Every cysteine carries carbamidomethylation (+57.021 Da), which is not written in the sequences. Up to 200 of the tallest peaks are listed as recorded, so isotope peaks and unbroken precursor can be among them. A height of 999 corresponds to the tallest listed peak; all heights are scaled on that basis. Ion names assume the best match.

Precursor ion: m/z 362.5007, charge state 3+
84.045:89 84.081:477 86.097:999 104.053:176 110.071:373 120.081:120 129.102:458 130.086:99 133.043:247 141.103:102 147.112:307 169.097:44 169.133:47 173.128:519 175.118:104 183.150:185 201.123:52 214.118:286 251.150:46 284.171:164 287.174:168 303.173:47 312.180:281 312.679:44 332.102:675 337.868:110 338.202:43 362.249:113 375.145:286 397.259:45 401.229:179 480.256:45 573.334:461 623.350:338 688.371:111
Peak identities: y1 +K at 147.112 | y2 +H at 284.171 | y3 +L at 397.259 | y5 +PE at 623.350 | y5++ at 312.180 | b3 +CNG at 332.102 | y1-H2O at 129.102 | y1-NH3 at 130.086 | y5-H2O++ at 303.173 | a1 at 133.043 | internal LH at 251.150 | imm E-H2O at 84.045 | imm K-NH3 at 84.081 | imm L/I at 86.097 | imm M at 104.053 | imm H at 110.071 | y5++ iso1 at 312.679
Proposed sequence: CNGMPELHK
Confidence: secure
Molecular formula: C44H72N14O14S2
Calculated mass: 1084.4794 Da
Precursor mass error: +0.8 ppm
Intensity explained: 62%
Source protein: Phosphogluconate dehydratase (edd, Q88P43)
Position in protein: 481-489
Organism: Pseudomonas putida
Precursor neutral mass: 1084.480 Da
Order not fixed by the main ion series: C1-G3, P5-E6

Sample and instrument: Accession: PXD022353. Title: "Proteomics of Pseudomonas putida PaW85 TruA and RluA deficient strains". This sample is of Pseudomonas putida KT2440 origin. Sample details: strain: PaW85 (KT2440 isogenic); material: whole cells; genotype: wild type; medium: M9 glucose + casamino acids; time: mid-log phase. The proteins underwent trypsin digestion. Instrument used: LTQ Orbitrap XL.